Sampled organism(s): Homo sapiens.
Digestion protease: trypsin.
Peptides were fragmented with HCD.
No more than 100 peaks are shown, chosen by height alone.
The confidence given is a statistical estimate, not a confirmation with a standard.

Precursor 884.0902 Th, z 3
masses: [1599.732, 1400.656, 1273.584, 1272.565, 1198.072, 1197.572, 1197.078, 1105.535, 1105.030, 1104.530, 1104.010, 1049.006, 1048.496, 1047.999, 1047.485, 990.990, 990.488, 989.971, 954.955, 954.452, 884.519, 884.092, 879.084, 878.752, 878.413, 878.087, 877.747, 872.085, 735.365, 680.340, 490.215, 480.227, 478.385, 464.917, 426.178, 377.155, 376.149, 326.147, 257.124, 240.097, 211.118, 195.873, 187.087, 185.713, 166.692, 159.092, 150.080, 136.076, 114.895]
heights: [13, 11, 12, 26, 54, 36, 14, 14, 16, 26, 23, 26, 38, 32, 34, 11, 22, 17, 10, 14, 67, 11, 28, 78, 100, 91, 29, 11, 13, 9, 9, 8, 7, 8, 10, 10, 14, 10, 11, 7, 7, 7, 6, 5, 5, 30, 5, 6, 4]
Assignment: QQWIDAIEQHKTESGYGSESSLR isolated at M+1, 0.90
Share of listed intensity explained: 40%; Protein match: Ceramide transfer protein (CERT1, Q9Y5P4); Protein positions: 106-128; Measured neutral mass: 2649.249 Da (M+1 peak); Stretches of unproven order: W3-I4, I7-H10, T12-Y16, G17-R23
Peak annotations:
| m/z | ion |
|---|---|
| 878.087 | parent-NH3^3 |
| 1198.072 | y21^2 2nd isotope |
| 1197.572 | y21^2 isotope |
| 1047.485 | y19^2 |
| 159.092 | imm. W |
| 877.747 | parent-H2O^3 |
| 1272.565 | y12 |
| 989.971 | y18^2 |
| 1197.078 | y21^2 |
| 954.452 | y17^2 |
| 735.365 | y7 |
| 257.124 | b2 |
| 1400.656 | y13 |
| 426.178 | b3-NH3 |
| 954.955 | y17^2 isotope |
| 680.340 | b11-H2O^2 |
| 240.097 | b2-NH3 |
| 136.076 | imm. Y |